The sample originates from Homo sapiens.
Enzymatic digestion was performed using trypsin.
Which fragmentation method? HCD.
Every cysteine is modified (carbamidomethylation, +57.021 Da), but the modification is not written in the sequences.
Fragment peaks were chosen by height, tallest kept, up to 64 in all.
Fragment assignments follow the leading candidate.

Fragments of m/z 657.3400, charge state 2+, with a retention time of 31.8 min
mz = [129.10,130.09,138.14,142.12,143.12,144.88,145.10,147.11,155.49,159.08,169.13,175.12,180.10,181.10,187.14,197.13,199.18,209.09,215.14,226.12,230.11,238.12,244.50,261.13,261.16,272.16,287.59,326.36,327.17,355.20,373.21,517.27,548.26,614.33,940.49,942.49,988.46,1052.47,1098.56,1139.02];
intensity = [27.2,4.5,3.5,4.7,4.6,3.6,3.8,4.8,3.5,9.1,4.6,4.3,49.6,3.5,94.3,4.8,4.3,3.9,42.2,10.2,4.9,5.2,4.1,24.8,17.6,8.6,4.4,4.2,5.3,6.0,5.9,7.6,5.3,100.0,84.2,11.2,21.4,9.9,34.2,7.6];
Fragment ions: int. GT at 159.08; y1 at 175.12; a2 at 187.14; b2-18 at 197.13; b2 at 215.14; int. QP at 226.12; b3 at 272.16; int. PTQ at 327.17; b4-18 at 355.20; b4 at 373.21; y5 at 517.27; y6 at 614.33; b10 at 940.49; y11 at 1098.56
Top candidate: TLGTPTQPGSTPR isolated at M+1
Confidence: very likely
Not ruled out: none
Modifications: none
Chemical formula: C55H93N17O20
Monoisotopic mass: 1311.6783 Da
Intensity explained: 63%
Protein: Nucleoporin NUP35 (NUP35, Q8NFH5)
Position in protein: 270-282
Organism: Homo sapiens
Residues the ladder does not order: T1-L2, P5-Q7, G9-S10, T11-P12